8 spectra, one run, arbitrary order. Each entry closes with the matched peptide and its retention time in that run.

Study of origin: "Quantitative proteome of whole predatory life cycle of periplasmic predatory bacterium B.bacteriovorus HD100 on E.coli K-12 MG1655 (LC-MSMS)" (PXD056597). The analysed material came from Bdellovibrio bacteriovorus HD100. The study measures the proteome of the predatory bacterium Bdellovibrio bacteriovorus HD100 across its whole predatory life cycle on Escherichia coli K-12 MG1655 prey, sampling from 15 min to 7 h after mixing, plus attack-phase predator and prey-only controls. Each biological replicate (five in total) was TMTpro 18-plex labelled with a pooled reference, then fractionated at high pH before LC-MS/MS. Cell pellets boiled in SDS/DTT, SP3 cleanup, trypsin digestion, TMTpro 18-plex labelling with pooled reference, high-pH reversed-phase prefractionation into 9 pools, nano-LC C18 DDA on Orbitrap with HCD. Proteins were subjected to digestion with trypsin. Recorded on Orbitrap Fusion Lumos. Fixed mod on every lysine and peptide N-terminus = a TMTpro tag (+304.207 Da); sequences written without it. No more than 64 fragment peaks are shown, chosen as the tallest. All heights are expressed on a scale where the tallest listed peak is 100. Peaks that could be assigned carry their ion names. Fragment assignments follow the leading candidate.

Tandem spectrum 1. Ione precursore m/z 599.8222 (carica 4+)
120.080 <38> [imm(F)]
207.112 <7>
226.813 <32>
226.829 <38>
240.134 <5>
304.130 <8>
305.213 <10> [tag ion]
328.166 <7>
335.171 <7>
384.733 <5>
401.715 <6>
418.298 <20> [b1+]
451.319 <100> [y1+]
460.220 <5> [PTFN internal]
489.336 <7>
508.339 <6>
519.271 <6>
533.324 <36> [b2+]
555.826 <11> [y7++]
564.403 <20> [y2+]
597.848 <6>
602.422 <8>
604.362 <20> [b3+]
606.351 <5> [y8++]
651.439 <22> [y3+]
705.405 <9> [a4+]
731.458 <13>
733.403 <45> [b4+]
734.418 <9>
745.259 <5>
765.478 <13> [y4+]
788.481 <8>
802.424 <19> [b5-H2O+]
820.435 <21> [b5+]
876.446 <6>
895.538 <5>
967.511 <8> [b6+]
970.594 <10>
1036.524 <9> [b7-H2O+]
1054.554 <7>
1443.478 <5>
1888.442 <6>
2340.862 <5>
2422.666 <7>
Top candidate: IDAESFSMTPTFNSLK
Estimated probability: 99%
Retention time: 84.2 min

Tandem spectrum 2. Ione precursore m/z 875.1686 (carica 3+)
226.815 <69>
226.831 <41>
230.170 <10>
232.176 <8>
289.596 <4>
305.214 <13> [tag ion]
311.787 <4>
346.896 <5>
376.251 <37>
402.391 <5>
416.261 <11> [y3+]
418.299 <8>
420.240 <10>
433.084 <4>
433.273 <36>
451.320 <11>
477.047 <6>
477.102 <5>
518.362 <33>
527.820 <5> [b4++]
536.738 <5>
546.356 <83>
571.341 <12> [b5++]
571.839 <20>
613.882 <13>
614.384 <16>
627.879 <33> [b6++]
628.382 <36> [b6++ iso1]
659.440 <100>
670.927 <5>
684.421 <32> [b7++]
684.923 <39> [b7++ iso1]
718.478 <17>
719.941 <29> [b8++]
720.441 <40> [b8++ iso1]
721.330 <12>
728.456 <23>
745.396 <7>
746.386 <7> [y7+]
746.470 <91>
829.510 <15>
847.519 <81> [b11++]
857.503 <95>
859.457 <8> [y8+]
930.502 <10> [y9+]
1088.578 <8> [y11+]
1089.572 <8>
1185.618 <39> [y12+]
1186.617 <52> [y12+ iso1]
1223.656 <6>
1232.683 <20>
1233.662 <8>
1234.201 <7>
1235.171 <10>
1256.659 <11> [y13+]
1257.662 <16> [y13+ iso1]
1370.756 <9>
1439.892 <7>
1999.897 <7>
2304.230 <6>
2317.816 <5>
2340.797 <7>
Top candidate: SKTESLLAPSAALSAGDIQR
Estimated probability: 99%
Retention time: 68.7 min

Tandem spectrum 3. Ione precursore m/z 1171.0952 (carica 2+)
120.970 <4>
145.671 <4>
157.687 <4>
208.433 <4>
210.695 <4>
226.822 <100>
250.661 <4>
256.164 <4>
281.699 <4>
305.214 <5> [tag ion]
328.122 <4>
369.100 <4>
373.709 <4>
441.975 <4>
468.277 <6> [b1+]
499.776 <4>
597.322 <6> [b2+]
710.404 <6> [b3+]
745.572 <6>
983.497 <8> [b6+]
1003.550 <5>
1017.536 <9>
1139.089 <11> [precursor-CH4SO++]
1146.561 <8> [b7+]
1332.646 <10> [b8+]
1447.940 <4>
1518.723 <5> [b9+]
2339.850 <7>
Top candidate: YEIGTDYWWM[Oxidation]KPQ
Estimated probability: 99%
Retention time: 82.1 min

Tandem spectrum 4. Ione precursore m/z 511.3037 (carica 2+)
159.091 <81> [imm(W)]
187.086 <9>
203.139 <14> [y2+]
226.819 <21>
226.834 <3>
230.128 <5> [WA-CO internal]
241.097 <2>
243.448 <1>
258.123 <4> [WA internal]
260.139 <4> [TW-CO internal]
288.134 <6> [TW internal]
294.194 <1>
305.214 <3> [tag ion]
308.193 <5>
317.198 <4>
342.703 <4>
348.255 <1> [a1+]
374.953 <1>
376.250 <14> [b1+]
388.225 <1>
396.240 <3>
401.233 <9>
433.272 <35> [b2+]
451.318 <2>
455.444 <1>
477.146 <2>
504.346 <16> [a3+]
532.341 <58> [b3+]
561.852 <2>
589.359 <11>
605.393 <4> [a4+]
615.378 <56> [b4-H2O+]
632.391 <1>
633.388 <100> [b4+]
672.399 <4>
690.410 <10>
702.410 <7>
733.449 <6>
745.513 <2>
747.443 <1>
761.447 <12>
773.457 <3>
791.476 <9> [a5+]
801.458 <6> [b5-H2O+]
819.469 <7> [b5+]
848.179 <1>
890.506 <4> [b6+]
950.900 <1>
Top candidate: AGVTWAL
Estimated probability: 99%
Retention time: 83.2 min

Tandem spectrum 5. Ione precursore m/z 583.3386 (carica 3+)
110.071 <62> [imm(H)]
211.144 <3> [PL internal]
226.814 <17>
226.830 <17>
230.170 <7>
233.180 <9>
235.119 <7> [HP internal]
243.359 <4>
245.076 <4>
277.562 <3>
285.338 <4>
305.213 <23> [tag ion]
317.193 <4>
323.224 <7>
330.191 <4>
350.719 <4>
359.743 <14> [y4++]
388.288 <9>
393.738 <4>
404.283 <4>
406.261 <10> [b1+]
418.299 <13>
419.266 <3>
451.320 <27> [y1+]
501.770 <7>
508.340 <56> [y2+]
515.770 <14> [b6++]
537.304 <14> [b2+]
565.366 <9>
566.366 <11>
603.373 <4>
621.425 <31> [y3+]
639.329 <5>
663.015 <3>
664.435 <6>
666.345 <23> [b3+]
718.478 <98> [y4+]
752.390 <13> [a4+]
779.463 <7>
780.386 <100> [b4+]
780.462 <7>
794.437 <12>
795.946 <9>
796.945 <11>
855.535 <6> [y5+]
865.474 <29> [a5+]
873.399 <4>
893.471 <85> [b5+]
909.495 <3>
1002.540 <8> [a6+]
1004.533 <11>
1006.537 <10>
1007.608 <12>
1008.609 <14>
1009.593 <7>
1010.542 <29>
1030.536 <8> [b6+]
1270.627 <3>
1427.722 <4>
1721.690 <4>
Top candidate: TMENLHPLGK
Estimated probability: 99%
Retention time: 58.0 min

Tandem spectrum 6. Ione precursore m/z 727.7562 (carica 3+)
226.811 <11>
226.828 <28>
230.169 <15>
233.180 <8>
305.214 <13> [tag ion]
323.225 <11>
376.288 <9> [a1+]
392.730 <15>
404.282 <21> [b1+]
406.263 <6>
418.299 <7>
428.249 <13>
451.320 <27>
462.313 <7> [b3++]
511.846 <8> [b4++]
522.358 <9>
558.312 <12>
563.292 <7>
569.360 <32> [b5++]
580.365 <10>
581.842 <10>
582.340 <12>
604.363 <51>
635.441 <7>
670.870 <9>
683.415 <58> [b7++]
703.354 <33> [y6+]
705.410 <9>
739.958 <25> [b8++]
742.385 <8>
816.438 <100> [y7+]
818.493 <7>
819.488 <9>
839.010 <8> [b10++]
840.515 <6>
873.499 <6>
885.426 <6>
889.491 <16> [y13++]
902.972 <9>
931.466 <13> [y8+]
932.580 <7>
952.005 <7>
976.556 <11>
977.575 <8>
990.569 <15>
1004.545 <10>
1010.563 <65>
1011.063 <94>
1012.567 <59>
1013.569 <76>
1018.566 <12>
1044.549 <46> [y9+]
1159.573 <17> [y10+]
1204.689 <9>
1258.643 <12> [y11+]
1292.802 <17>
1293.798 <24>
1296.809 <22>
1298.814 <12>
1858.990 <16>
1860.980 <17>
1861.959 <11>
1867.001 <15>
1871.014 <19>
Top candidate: VSKVDLDLPTMQAR
Estimated probability: 99%
Retention time: 71.8 min

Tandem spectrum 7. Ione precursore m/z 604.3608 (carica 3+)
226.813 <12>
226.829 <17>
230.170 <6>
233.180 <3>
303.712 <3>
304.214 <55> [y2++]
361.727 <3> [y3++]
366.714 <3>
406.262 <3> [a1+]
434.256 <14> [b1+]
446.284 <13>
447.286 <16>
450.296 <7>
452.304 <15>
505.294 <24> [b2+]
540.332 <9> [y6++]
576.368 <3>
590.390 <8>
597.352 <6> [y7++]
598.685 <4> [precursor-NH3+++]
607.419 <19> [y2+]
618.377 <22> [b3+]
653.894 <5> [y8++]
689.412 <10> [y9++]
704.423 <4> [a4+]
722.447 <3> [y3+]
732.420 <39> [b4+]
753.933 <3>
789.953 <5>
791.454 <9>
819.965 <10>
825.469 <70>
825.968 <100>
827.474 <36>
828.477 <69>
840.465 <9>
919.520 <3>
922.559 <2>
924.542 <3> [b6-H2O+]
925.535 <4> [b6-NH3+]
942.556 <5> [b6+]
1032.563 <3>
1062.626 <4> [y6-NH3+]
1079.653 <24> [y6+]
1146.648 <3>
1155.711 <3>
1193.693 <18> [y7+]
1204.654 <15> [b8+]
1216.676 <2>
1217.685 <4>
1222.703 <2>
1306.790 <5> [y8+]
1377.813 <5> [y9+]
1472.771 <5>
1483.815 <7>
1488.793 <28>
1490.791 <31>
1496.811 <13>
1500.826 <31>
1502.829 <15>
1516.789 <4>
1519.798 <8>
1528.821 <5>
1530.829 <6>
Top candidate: EAINPLFDKR
Estimated probability: 99%
Retention time: 65.1 min

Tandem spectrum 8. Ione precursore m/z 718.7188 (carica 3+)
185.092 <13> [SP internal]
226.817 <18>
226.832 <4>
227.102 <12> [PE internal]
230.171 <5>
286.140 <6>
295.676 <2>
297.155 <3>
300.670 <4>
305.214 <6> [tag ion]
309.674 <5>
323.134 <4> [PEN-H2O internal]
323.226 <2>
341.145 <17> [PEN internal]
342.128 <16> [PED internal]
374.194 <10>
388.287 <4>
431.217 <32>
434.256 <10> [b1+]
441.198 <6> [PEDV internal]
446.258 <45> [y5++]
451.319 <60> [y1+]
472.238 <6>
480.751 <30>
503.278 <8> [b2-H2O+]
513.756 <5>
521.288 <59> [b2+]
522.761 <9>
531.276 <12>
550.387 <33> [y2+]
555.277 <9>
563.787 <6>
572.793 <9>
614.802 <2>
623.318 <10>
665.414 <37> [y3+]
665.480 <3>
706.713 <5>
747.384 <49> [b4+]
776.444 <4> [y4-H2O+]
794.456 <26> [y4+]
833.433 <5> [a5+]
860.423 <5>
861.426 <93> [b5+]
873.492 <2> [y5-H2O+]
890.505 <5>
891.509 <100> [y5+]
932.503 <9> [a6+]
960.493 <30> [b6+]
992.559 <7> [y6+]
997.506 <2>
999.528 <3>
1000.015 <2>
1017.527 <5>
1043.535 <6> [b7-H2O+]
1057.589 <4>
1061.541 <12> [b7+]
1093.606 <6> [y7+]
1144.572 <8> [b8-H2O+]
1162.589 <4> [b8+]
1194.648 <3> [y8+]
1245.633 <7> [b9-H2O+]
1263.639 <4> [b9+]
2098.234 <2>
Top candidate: ESPENVTTTPEDVK
Estimated probability: 99%
Retention time: 51.5 min